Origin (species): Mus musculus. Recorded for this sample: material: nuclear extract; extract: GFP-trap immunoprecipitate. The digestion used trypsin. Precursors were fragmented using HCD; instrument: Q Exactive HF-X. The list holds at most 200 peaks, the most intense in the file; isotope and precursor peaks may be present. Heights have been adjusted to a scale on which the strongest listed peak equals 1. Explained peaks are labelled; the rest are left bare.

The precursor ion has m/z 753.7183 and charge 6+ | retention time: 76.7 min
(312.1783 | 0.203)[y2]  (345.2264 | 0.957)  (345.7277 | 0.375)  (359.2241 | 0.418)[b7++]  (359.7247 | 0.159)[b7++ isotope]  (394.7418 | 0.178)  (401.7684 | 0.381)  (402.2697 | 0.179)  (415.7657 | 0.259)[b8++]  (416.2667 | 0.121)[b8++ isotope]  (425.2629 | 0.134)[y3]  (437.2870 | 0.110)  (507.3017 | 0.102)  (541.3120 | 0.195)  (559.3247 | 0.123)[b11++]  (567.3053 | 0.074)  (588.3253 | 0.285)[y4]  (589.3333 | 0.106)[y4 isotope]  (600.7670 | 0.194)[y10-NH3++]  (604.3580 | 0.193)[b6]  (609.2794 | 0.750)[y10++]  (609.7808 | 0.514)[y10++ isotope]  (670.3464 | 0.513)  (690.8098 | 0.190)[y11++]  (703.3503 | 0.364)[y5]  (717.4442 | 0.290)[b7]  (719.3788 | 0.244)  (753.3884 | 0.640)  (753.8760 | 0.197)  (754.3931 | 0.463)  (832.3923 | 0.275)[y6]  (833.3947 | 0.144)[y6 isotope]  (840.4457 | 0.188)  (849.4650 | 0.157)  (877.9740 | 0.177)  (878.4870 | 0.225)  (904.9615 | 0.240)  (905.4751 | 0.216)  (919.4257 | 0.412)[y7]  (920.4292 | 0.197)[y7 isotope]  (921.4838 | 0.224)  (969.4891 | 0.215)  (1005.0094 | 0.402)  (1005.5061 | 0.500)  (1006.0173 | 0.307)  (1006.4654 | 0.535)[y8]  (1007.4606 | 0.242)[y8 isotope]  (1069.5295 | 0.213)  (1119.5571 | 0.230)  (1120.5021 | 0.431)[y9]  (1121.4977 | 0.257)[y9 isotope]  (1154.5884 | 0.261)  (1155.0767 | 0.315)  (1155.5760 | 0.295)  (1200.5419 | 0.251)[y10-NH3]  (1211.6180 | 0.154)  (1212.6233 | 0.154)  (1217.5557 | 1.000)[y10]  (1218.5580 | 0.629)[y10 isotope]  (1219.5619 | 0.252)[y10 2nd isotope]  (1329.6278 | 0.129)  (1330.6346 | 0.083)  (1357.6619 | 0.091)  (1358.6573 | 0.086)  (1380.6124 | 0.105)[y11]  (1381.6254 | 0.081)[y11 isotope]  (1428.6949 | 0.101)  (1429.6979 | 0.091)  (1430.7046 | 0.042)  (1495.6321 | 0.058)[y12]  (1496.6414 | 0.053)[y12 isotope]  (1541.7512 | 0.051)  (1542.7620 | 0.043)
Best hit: HGKAPILIATDVASRGLDVEDVKFVINYDYPNSSEDYIHR (prob. 0.90)
Modifications: none
Molecular formula: C202H310N54O64
Monoisotopic mass: 4516.2663 Da
Share of listed intensity explained: 48%
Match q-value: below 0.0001
Organism: Mus musculus
Order taken from the database: H1-I6, A9-D11, V12-Y28, H39-R40